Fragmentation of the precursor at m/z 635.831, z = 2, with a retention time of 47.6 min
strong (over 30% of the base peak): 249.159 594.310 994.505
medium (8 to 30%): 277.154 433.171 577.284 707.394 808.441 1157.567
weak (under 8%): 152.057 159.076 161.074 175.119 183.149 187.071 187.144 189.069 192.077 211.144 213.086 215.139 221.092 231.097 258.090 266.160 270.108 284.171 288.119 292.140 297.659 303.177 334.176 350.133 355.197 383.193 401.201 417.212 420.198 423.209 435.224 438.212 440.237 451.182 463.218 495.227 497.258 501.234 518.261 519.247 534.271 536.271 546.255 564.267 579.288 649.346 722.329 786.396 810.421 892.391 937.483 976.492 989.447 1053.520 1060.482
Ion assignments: [(159.076, "internal-GE-CO"), (175.119, "y1"), (183.149, "internal-IP-CO"), (187.071, "internal-GE"), (187.144, "internal-TI-CO"), (211.144, "internal-IP"), (213.086, "internal-ET-H2O"), (215.139, "internal-TI"), (221.092, "internal-YG"), (231.097, "internal-ET"), (249.159, "a2"), (270.108, "internal-GET-H2O"), (277.154, "b2"), (288.119, "internal-GET"), (292.140, "internal-PGH"), (297.659, "y5(2+)"), (303.177, "y2"), (334.176, "b3"), (350.133, "internal-YGE"), (401.201, "internal-GETI"), (420.198, "internal-PGHQ"), (423.209, "y3-NH3"), (435.224, "a4"), (440.237, "y3"), (451.182, "internal-YGET"), (463.218, "b4"), (497.258, "y4"), (536.271, "a5"), (546.255, "b5-H2O"), (564.267, "b5"), (577.284, "y5-NH3"), (579.288, "y10(2+)"), (594.310, "y5"), (707.394, "y6"), (808.441, "y7"), (937.483, "y8"), (976.492, "y9-H2O"), (994.505, "y9"), (1157.567, "y10")]
Peptide matches:
1. IYGETIPGHQR: 99%
Modified residues: none | Calculated mass: 1269.6466 Da | Matched intensity: 85% | Bond coverage: 10 of 10 | Protein's organism: Ruegeria pomeroyi | Measured neutral mass: 1269.647 Da

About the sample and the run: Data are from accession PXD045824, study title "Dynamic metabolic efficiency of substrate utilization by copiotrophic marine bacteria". Species in the dataset: Alteromonas macleodii and Ruegeria pomeroyi DSS-3. Sample details: strain: DSS-3; material: cells; medium: glucose + acetate. Protease: trypsin. Note that the instrument was Orbitrap Fusion.